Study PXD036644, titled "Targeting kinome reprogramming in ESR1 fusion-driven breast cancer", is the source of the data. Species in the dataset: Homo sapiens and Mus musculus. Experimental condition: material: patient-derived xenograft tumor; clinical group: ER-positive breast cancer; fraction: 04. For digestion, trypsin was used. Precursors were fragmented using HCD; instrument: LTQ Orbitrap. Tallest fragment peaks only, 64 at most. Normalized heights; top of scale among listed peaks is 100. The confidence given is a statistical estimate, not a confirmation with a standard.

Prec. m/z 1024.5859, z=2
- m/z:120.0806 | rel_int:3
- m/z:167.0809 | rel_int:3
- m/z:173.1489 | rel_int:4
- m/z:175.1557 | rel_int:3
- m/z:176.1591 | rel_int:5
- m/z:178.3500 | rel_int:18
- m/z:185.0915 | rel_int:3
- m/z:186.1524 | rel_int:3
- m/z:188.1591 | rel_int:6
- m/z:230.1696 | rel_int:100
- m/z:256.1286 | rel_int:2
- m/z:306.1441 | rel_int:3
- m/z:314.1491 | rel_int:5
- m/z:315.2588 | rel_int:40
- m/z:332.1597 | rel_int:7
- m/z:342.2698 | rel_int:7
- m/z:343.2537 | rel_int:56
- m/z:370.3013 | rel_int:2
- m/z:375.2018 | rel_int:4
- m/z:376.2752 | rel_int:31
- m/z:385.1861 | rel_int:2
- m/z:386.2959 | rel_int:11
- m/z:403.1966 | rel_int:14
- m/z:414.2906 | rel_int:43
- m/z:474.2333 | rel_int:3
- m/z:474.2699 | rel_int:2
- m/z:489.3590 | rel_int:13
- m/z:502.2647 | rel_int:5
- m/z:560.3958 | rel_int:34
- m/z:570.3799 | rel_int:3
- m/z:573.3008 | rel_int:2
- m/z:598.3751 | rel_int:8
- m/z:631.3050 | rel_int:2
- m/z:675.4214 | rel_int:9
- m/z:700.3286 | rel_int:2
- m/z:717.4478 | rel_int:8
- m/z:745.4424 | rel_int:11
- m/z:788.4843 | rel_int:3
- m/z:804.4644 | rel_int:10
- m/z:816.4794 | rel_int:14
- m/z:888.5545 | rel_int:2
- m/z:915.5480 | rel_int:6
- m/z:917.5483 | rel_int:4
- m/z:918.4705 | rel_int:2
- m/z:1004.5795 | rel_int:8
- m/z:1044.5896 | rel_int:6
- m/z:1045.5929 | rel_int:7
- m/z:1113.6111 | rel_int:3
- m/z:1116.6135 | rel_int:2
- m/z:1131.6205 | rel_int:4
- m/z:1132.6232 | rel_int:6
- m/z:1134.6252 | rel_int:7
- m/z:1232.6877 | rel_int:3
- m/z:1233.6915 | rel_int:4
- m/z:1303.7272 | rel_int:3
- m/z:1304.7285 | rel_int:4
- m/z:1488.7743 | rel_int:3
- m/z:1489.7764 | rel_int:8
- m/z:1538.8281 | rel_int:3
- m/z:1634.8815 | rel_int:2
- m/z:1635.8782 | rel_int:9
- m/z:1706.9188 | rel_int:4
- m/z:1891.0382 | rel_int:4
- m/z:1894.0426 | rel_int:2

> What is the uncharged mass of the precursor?
2047.157 Da; that is (m/z − 1.00728) times 2.

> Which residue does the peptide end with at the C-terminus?
K, lysine.

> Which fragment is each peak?
ion	m/z
y1	376.28
y2	489.36
y3	560.40
y4	675.42
y5	804.46
y6	917.55
y7	1004.58
y9	1232.69
y10	1303.73
y13	1634.88
b1	343.25
b2	414.29
b4	598.38
b5	745.44
b6	816.48
b7	915.55
b8	1044.59
b9	1131.62
b12	1488.77
b9-H2O	1113.61
a1	315.26
a2	386.30
a4	570.38
a5	717.45
a6	788.48
int PS-H2O	167.08
int PS	185.09
int APS	256.13
int SFA	306.14
int PSF-H2O	314.15
int PSF	332.16
int APSF	403.20
int PSFAV	502.26
int PSFAVE	631.31
Imm-F	120.08
tag ion	230.17
b8 M+1	1045.59
b9 M+1	1132.62
y9 M+1	1233.69
y10 M+1	1304.73

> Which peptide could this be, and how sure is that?
1. [TMT6plex]-IAPSFAVESIEDALK[TMT6plex], firm

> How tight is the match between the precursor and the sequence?
From the calculated m/z, 1024.5876, an error of -1.7 ppm follows.

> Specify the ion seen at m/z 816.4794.
For m/z 816.4794, the assignment is b6: the first 6 residues (IAPSFA), charge 1+.

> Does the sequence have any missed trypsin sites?
None were missed.

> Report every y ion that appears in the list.
y1, y2, y3, y4, y5, y6, y7, y9, y10 and y13.